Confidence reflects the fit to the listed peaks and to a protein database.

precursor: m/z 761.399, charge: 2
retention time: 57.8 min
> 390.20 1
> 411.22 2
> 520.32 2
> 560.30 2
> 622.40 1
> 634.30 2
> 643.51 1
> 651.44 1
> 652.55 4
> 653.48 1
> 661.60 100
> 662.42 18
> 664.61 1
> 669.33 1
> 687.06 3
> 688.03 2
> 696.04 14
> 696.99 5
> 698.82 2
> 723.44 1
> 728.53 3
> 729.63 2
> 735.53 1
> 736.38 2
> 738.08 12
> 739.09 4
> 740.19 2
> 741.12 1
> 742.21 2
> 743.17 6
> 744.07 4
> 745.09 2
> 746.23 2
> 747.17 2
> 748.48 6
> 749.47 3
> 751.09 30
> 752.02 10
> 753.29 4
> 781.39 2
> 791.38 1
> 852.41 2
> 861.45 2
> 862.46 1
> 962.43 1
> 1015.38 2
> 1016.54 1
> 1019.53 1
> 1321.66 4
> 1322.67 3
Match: TVPFDTISTGIDAGK
Posterior probability: 99%
Lower-ranked matches: none found
Modified residues: none
Theoretical neutral mass: 1520.7722 Da
Intensity explained: 7%
Measured neutral mass: 1520.783 Da
Ions assigned: 652.55 = y13-18^2+; 748.48 = y8; 749.47 = y8 isotope; 1321.66 = y13; 1322.67 = y13 isotope

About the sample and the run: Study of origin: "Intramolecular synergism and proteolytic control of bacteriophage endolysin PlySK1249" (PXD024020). Species in the dataset: Streptococcus agalactiae FSL S3-026 and Streptococcus dysgalactiae subsp. equisimilis SK1249. Proteolysis: trypsin. MS2 resolution: low (0.5 m/z tolerance).